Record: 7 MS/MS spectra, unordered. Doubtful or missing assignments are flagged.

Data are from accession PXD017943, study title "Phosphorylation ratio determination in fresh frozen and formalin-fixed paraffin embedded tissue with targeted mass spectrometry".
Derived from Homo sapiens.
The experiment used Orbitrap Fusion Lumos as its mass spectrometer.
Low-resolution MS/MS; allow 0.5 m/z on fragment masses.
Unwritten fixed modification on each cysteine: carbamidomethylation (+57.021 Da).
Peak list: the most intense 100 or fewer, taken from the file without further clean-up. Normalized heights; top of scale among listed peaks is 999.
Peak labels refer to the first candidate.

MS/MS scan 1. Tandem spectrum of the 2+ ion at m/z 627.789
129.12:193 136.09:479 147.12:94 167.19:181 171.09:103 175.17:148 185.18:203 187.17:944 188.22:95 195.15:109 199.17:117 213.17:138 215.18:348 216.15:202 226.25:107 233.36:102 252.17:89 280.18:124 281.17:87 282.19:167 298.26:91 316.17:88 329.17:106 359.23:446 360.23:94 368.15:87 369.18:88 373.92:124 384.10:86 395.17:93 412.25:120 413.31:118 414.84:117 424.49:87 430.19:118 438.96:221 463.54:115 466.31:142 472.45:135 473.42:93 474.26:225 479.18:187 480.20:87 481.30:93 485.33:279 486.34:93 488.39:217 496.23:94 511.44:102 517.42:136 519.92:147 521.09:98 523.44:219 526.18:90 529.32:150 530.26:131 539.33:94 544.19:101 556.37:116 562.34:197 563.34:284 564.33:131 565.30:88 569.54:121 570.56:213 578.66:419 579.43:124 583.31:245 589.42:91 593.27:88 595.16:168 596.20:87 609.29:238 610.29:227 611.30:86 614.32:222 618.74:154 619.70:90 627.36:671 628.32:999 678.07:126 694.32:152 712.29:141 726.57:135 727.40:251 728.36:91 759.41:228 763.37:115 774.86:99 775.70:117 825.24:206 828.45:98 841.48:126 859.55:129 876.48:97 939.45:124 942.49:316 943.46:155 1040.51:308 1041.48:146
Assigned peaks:
175.17,y1+ +R
359.23,y3+ +PS
526.18,y4+ +S[Phospho]
583.31,y5+ +G
712.29,y6+ +E
939.45,y8+ +NL
1040.51,y9+ +T
215.18,b2+ +TI
316.17,b3+ +T
430.19,b4+ +N
485.33,y5-H3PO4+
614.32,y6-H3PO4+
694.32,y6-H2O+
727.40,y7-H3PO4+
841.48,y8-H3PO4+
942.49,y9-H3PO4+
298.26,b3-H2O+
412.25,b4-H2O+
187.17,a2+
578.66,prec-H3PO4++
618.74,prec-H2O++
360.23,y3+ isotope
486.34,y5-H3PO4+ isotope
728.36,y7-H3PO4+ isotope
943.46,y9-H3PO4+ isotope
1041.48,y9+ isotope
Suggested sequence: TITNLEGS[Phospho]PSR
Posterior probability: 95%
Also possible: nothing close
Modifications: phosphorylation on S8 | Molecular formula: C48H84N15O22P | Order taken from the database: T1-I2, P9-S10

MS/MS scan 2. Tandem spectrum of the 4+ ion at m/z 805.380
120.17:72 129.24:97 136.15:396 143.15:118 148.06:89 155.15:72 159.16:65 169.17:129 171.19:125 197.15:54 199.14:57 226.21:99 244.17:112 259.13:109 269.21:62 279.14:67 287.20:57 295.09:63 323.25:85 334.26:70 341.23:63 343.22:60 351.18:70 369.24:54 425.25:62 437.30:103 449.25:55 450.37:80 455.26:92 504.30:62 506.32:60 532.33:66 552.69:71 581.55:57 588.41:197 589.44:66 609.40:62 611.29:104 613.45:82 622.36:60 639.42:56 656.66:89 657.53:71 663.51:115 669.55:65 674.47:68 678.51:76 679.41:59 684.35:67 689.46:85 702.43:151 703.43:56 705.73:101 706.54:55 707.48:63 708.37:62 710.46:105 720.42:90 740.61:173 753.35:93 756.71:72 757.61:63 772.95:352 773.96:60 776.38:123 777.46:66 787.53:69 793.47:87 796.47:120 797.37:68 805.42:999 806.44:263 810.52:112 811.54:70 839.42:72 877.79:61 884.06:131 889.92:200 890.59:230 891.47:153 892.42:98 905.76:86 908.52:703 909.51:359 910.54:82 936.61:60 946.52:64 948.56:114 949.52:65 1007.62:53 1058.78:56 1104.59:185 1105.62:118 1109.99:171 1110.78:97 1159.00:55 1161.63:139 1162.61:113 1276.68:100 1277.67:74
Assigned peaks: no ion series assigned
Suggested sequence: none found

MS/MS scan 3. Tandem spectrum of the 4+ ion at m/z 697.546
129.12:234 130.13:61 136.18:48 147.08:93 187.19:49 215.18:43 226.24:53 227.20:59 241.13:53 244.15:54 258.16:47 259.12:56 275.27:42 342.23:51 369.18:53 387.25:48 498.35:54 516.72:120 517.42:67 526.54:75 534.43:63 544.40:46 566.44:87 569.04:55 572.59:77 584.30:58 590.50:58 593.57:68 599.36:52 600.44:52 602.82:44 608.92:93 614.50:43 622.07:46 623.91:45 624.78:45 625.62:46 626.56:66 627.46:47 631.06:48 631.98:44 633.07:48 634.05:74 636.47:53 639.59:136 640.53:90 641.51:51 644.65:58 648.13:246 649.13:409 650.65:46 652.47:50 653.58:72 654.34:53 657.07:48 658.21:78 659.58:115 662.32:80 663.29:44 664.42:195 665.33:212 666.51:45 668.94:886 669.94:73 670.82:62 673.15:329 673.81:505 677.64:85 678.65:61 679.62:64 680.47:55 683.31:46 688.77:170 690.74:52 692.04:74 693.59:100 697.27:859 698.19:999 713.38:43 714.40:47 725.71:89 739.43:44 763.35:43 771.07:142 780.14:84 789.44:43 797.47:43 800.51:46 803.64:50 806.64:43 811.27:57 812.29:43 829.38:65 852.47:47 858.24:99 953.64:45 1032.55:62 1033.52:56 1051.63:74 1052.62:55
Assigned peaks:
147.08,y1+ +K
275.27,y2+ +K
662.32,y5+ +EEE
659.58,y17+++
259.12,b2+ +EE
683.31,b5+ +KES[Phospho]
129.12,y1-H2O+
369.18,b3-H2O+
665.33,b5-H2O+
829.38,b7-H3PO4+
649.13,b11-H3PO4++
713.38,b12-H3PO4++
771.07,b13-H3PO4++
566.44,b15-H3PO4+++ or y10-H2O++
673.15,prec-H3PO4++++
663.29,y5+ isotope
666.51,b5-H2O+ isotope
Suggested sequence: EEKES[Phospho]EDKPEIEDVGSDEEEEKK
Posterior probability: 65%
Also possible: EEKESEDKPEIEDVGS[Phospho]DEEEEKK (35%)
Localization is not certain.

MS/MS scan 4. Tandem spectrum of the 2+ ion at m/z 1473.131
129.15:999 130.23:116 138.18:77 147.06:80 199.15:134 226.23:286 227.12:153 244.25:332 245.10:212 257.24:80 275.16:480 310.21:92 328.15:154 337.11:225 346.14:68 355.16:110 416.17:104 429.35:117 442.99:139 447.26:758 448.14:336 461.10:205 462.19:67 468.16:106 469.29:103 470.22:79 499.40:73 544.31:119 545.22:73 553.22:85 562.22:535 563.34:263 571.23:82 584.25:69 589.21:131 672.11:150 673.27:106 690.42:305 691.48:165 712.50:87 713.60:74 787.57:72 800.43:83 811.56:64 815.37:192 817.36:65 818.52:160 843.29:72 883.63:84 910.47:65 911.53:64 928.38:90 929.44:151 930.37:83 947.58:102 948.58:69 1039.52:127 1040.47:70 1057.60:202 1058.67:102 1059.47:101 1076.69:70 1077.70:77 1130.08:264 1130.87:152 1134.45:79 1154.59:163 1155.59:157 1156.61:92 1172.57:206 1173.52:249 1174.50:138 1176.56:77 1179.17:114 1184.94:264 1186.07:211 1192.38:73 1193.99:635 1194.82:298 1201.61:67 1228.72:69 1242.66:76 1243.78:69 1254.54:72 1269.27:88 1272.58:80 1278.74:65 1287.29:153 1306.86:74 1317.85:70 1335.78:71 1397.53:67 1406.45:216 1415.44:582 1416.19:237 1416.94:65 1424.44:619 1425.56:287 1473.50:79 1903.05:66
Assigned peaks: no ion series assigned
Suggested sequence: unknown

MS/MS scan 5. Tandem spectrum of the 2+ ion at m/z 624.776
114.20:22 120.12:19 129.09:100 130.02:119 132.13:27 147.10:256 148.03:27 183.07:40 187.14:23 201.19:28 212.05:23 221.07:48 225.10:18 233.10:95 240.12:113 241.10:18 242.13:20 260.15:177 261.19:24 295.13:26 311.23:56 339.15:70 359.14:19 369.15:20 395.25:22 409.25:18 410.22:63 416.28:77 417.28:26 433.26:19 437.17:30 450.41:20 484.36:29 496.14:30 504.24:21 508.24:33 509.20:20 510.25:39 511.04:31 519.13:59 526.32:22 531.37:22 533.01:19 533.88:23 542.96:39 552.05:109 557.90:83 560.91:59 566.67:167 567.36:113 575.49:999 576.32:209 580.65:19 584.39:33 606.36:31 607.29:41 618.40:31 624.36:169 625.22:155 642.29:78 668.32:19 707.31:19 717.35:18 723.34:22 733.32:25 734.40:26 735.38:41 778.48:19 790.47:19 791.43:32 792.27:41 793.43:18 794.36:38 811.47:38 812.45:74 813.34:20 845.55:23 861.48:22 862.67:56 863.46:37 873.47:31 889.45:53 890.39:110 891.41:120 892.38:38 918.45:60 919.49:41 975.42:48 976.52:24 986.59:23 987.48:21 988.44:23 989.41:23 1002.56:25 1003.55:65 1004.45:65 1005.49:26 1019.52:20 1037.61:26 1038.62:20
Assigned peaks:
147.10,y1+ +K
504.24,y6+
889.45,b7+
129.09,y1-H2O+
130.02,y1-NH3+
359.14,b3-H3PO4+
519.13,b4-H3PO4+
734.40,b6-H3PO4+
791.43,b7-H3PO4+
1004.45,b10-H3PO4+
552.05,b10++ or y10-H2O++
575.49,prec-H3PO4++
120.12,immonium F
1005.49,b10-H3PO4+ isotope
Suggested sequence: QFT[Phospho]CKSGAAAK
Posterior probability: 85%
Also possible: nothing close
Modifications: phosphorylation on T3 | Molecular formula: C49H82N15O19PS | Order taken from the database: Q1-K5, S6-G7

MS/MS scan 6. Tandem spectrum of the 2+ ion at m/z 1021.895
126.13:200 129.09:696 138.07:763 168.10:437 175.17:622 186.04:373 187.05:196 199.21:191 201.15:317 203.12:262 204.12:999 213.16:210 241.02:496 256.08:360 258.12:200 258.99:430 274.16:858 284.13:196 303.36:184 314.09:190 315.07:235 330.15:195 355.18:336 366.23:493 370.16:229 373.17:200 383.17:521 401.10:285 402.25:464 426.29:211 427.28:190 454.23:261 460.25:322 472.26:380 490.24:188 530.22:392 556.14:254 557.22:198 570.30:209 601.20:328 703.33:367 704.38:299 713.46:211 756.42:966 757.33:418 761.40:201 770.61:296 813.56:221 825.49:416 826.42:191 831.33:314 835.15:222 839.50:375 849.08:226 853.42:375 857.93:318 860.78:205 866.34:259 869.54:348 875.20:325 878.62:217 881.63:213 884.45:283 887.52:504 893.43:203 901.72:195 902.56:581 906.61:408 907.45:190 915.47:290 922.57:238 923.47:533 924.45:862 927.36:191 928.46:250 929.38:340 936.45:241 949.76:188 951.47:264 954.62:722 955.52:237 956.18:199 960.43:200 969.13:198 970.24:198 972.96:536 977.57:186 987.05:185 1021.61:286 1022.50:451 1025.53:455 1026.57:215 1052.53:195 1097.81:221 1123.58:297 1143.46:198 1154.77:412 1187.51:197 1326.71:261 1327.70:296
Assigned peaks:
175.17,y1+ +R
274.16,y2+ +V
402.25,y3+ +Q
530.22,y4+ +Q
756.42,y6+ +PE
923.47,y7+ +S[Phospho]
1052.53,y8+ +E
1123.58,y9+ +A
490.24,b5+
825.49,y7-H3PO4+
1025.53,y9-H3PO4+
314.09,b3-H2O+
401.10,b4-H2O+
472.26,b5-H2O+
601.20,b6-H2O+
972.96,prec-H3PO4++
757.33,y6+ isotope
826.42,y7-H3PO4+ isotope
1026.57,y9-H3PO4+ isotope
Suggested sequence: ESDSAEGDEAES[Phospho]PEQQVR
Posterior probability: 99%
Also possible: nothing close
Modifications: phosphorylation on S12 | Molecular formula: C76H120N23O41P | Order taken from the database: E1-A5, E6-E9, P13-E14

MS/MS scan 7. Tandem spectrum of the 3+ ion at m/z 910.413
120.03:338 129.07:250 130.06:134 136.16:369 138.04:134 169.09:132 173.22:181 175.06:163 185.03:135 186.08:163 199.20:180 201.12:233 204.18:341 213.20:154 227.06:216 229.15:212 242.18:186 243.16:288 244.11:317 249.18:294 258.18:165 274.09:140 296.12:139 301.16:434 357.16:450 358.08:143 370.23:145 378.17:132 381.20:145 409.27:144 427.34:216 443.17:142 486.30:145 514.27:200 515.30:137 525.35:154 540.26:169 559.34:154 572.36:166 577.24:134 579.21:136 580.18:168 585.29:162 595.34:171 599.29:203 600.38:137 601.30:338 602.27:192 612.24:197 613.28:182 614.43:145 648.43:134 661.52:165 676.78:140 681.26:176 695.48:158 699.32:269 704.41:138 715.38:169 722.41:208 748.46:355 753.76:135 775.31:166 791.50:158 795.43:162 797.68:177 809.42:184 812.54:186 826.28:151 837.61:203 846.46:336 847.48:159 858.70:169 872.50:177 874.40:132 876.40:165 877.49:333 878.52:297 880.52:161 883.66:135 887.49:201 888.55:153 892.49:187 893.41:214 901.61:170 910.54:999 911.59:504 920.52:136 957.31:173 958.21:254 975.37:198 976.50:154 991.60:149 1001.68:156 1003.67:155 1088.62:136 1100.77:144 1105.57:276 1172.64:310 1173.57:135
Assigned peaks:
204.18,y2+ +GK
525.35,y5+ +GS[Phospho]P
612.24,y6+ +S
699.32,y7+ +S
846.46,y8+ +F
975.37,y9+ +E
1088.62,y10+ +L
378.17,b3+ +LYT
722.41,b6+ +TDQ
809.42,b7+ +S
1172.64,b10+ +TFD
427.34,y5-H3PO4+
748.46,y8-H3PO4+
1105.57,y11-H3PO4+
249.18,a2+
120.03,immonium F
136.16,immonium Y
847.48,y8+ isotope
976.50,y9+ isotope
1173.57,b10+ isotope
Suggested sequence: LYTTDQSTFDILQDLEFSSGS[Phospho]PGK
Posterior probability: 99%
Also possible: nothing close
Modifications: phosphorylation on S21 | Molecular formula: C117H178N27O46P | Order taken from the database: L1-T3, T4-Q6, T8-D10, I11-D14, G20-P22, G23-K24